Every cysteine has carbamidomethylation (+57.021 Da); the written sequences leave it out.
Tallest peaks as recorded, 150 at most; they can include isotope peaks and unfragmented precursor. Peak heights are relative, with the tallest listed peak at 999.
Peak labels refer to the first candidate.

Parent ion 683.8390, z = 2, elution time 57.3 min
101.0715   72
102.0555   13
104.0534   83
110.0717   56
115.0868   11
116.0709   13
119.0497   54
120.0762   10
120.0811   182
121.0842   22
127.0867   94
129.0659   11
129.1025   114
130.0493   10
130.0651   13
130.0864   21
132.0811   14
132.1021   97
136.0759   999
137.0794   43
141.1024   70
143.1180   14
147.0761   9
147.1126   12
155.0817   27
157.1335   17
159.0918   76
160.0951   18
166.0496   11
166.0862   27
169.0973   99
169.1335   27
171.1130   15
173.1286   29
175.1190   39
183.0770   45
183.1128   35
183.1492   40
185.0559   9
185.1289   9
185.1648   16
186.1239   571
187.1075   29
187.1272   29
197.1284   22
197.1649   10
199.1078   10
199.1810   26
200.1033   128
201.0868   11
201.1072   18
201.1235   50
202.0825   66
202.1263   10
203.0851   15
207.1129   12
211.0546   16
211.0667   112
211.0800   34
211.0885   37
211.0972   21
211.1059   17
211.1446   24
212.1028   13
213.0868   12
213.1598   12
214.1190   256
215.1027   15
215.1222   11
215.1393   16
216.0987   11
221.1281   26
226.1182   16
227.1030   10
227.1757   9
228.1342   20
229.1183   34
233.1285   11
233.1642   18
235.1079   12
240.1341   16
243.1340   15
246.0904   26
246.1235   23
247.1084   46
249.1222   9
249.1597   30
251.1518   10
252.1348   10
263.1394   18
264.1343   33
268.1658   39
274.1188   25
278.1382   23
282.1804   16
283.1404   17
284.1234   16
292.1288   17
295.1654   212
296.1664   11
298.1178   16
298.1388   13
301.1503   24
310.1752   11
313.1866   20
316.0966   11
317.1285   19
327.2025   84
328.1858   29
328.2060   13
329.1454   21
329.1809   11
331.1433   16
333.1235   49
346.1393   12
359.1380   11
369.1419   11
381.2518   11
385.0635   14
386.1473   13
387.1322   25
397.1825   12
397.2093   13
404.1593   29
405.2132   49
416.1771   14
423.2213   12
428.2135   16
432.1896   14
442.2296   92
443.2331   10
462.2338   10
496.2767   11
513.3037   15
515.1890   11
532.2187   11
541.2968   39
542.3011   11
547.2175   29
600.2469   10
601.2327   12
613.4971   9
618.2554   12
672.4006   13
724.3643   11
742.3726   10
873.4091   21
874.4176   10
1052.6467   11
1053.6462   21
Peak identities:
132.10 y1
295.17 y2
423.22 y3
214.12 b2
327.20 b3
442.23 b4
541.30 b5
742.37 b7
873.41 b8
405.21 y3-18
310.18 b3-17
724.36 b7-18
186.12 a2
513.30 a5
169.10 int(VS-18)
185.16 int(VI-28)
187.11 int(VS)
200.10 int(AQ)
201.12 int(ID-28)
202.08 int(SN)
203.09 int(MA)
213.16 int(VI)
215.10 int(DV)
229.12 int(ID)
246.09 int(NM)
264.13 int(QY-28)
283.14 int(VSN-18)
292.13 int(QY)
301.15 int(VSN)
317.13 int(NMA)
328.19 int(VID)
331.14 int(MAQ)
333.12 int(SNM)
404.16 int(SNMA)
416.18 int(DVSN)
432.19 int(VSNM)
101.07 immonium Q
104.05 immonium M
136.08 immonium Y
137.08 immonium Y 13C
187.13 a2 13C
201.11 int(AQ) 13C
202.13 int(ID-28) 13C
215.12 b2 13C
296.17 y2 13C
328.21 b3 13C
443.23 b4 13C
542.30 b5 13C
874.42 b8 13C
Best candidate: NVIDVSNMAQYL [0.99]
Modifications: none
Chemical formula: C59H95N15O20S
Precursor error: +2.6 ppm
Observed mass: 1365.663 Da
Order not shown by the fragments: N1-V2, S6-N7

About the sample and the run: The origin of the sample is Macrostomum lignano. Sample conditions: strain: DV1. Cleavage enzyme: trypsin. Peptides were fragmented with HCD and the spectra were recorded on Q Exactive.